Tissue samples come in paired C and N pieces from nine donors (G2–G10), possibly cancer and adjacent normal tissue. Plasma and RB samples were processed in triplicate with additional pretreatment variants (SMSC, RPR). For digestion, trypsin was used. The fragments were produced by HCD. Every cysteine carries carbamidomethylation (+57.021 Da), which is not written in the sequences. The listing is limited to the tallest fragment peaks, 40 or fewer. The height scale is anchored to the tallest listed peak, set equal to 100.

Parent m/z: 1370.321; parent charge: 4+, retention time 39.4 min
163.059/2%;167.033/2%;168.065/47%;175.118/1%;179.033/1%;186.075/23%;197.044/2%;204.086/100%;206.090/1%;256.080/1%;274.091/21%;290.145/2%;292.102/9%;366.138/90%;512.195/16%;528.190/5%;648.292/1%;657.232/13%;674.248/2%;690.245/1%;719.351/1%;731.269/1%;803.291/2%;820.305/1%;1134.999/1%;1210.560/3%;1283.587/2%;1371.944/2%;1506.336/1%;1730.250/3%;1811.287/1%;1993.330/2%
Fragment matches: none
Rank 1: no peptide assigned